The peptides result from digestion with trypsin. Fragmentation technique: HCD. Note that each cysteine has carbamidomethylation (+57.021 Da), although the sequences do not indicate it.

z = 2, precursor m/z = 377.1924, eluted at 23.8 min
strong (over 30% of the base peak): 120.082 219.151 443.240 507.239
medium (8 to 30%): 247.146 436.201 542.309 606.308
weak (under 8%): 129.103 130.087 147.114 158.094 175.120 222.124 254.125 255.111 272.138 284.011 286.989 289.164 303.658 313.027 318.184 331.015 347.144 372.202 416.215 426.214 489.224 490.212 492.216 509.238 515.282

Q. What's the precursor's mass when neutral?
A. By the relation M = (m/z − 1.00728) × 2, M is 752.370 Da.

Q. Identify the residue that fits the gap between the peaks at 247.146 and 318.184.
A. Delta = 71.038; match: alanine (A) (residue mass 71.037).

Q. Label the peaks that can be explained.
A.
120.08  imm. F
158.09  y1-NH3+
175.12  y1+
219.15  a2+
222.12  y4-CH4SO++
247.15  b2+
254.13  y4++
272.14  y2-NH3+
289.16  y2+
303.66  y5++
318.18  b3+
372.20  y3-CH4SO+
436.20  y3+
443.24  y4-CH4SO+
490.21  y4-NH3+
507.24  y4+
542.31  y5-CH4SO+
606.31  y5+

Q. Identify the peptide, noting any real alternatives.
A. FVAM[Oxidation]NR
Estimated confidence: 0.99

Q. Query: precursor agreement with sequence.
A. The calculated m/z comes out at 377.1892, for an error of +8.4 ppm.

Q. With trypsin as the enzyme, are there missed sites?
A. Missed cleavages: none.

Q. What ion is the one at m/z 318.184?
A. At m/z 318.184: b3+, corresponding to the first 3 residues (FVA), charge 1+.